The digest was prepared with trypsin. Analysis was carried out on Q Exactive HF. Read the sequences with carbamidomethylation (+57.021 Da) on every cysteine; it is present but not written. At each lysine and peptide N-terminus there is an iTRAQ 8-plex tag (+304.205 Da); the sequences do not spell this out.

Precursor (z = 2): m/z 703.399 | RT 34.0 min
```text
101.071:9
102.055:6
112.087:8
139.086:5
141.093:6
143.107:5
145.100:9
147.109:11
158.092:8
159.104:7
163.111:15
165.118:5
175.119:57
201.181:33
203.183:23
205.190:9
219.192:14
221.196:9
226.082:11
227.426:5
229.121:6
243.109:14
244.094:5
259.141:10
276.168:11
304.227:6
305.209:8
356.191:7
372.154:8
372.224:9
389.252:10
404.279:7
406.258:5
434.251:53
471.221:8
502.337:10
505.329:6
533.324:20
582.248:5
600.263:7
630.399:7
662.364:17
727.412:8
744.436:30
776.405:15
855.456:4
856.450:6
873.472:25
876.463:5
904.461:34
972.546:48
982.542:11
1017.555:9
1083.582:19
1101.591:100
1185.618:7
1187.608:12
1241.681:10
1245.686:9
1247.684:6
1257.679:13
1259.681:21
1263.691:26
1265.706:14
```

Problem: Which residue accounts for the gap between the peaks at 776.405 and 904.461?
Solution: A residue mass of 128.059, that of glutamine (Q), matches the observed gap of 128.056.

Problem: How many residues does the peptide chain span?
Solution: Residues: 9.

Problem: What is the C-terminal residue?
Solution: Arginine (R).

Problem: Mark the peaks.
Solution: imm Q = 101.07 | imm E = 102.06 | imm R-NH3 = 112.09 | y(1)-NH3 = 158.09 | y(1) = 175.12 | int. EN-H2O = 226.08 | int. VE = 229.12 | int. NQ = 243.11 | int. EN = 244.09 | y(2)-NH3 = 259.14 | y(2) = 276.17 | int. NQI = 356.19 | int. ENQ = 372.15 | y(3)-NH3 = 372.22 | y(3) = 389.25 | a(1) = 406.26 | b(1) = 434.25 | int. VENQ = 471.22 | y(4) = 502.34 | a(2) = 505.33 | b(2) = 533.32 | y(5) = 630.40 | b(3) = 662.36 | y(6)-NH3 = 727.41 | y(6) = 744.44 | b(4) = 776.41 | y(7)-H2O = 855.46 | y(7)-NH3 = 856.45 | y(7) = 873.47 | b(5) = 904.46 | y(8) = 972.55 | b(6) = 1017.56

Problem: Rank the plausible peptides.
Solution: EVENQILTR 99%

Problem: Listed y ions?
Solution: y1, y2, y3, y4, y5, y6, y7 and y8.

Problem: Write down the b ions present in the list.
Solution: b1, b2, b3, b4, b5 and b6.